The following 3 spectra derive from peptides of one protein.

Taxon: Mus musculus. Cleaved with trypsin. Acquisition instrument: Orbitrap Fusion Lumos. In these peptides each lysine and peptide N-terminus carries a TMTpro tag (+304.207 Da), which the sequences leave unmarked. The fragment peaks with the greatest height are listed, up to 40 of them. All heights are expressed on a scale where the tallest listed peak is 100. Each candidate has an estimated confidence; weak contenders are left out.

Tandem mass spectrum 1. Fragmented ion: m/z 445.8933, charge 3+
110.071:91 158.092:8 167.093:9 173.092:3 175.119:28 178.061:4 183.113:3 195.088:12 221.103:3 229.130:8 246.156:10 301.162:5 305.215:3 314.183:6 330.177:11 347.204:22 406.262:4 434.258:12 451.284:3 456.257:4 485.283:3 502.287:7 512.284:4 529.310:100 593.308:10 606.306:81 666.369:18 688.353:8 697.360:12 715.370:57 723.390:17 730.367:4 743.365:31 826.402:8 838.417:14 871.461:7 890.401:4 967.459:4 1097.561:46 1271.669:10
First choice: EDGHM[Oxidation]VTAR (confidence 0.99)
Peak assignments: H immonium (110.071), y1-NH3 (158.092), int. GH-CO (167.093), int. TA (173.092), y1 (175.119), int. GH (195.088), y2-NH3 (229.130), y2 (246.156), cleaved tag (305.215), y3-NH3 (330.177), y3 (347.204), a1 (406.262), b1 (434.258), y5-CH4SO (529.310), y5 (593.308), b3 (606.306), y6-CH4SO (666.369), a4 (715.370), y7-CH4SO (723.390), y6 (730.367), b4 (743.365), b5-CH4SO (826.402), y8-CH4SO (838.417), b5 (890.401), b8-CH4SO (1097.561)

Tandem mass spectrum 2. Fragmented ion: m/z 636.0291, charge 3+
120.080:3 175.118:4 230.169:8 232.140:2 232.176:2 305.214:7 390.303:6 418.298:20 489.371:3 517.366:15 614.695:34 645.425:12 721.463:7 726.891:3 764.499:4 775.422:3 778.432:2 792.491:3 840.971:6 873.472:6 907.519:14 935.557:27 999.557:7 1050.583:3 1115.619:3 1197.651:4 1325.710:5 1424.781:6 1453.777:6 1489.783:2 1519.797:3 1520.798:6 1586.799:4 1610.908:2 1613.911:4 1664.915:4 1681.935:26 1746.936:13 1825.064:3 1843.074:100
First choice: LVQFDTSM[Oxidation]KGR (confidence 0.99)
Peak assignments: F immonium (120.080), y1 (175.118), y2 (232.140), cleaved tag (305.214), a1 (390.303), b1 (418.298), a2 (489.371), b2 (517.366), precursor-CH4SO^3+ (614.695), b3 (645.425), a4 (764.499), b4 (792.491), b5 (907.519), y6-CH4SO (935.557), y6 (999.557), y7-CH4SO (1050.583), y8-CH4SO (1197.651), y9-CH4SO (1325.710), y10-CH4SO (1424.781)

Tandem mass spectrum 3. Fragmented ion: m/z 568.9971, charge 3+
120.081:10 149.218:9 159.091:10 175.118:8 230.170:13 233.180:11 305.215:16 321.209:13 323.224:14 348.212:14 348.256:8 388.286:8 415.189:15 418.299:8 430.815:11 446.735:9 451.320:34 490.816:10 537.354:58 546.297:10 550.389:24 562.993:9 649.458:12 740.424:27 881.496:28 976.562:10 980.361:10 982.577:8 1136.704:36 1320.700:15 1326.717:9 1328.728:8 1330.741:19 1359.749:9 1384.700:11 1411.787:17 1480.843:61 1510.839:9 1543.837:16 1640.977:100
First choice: DRFWM[Oxidation]VVK (confidence 0.98)
Peak assignments: F immonium (120.081), W immonium (159.091), cleaved tag (305.215), b4-NH3^2+ (446.735), y1 (451.320), y2 (550.389), precursor-H2O^3+ (562.993), y3 (649.458), y5 (982.577)

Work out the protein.
Mitochondrial amidoxime reducing component 2 (Mtarc2, Q922Q1).

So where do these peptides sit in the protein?
DRFWMVVK (90-97), EDGHMVTAR (98-106), LVQFDTSMKGR (179-189).

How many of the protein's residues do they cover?
28 of 338 residues (8%).